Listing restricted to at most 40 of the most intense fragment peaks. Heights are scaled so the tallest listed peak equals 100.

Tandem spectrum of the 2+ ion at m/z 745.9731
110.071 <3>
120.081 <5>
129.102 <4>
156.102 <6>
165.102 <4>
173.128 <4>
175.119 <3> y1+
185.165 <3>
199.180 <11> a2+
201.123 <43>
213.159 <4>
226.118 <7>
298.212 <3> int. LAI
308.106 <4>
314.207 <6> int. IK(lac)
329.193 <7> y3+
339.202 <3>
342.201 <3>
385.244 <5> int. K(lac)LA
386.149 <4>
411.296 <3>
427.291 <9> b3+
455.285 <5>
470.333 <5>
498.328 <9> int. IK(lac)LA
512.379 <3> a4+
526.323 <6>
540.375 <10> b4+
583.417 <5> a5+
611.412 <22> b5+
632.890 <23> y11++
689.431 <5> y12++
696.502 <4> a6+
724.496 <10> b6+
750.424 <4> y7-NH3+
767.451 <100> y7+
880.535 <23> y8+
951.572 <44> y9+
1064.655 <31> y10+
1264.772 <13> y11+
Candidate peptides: {"IIK(lac)LAIPVNKPGR": 0.75}
Measured neutral mass: 1489.932 Da

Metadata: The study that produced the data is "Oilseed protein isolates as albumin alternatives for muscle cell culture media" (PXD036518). Experimental condition: organism: Glycine max; material: soybean protein isolate; extract: alkaline extraction, acid precipitation, soluble at pH 7.2, ultrafiltration 3 kDa. The protease used was trypsin. Peptides were fragmented with HCD and the spectra were recorded on Orbitrap Exploris 480.